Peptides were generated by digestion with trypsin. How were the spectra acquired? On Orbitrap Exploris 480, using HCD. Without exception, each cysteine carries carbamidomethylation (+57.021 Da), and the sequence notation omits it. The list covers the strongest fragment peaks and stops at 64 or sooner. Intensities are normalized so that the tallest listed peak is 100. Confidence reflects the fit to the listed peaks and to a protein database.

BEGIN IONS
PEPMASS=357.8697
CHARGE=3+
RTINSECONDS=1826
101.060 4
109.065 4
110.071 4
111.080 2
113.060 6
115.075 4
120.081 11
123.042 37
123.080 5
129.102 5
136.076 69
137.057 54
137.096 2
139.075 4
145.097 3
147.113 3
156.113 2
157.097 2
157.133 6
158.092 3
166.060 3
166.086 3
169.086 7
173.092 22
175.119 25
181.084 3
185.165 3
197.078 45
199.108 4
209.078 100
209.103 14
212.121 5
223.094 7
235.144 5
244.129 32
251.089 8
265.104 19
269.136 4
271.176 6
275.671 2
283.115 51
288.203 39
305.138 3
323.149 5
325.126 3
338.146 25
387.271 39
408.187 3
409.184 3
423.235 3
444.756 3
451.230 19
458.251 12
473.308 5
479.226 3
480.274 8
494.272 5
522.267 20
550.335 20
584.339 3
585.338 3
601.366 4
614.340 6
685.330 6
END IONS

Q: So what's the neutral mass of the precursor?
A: That works out to 1070.587 Da: (m/z − 1.00728) × 3.

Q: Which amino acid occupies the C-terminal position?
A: Residue: arginine (R).

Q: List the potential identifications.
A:
#1 AHELAYVLR [0.99]

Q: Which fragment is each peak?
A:
175.119  y1
288.203  y2
387.271  y3
550.335  y4
275.671  y4(2+)
209.103  b2
338.146  b3
451.230  b4
522.267  b5
685.330  b6
158.092  y1-NH3
271.176  y2-NH3
423.235  a4
494.272  a5
110.071  immonium H
136.076  immonium Y

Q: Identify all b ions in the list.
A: b2, b3, b4, b5 and b6.

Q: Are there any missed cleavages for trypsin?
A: None were missed.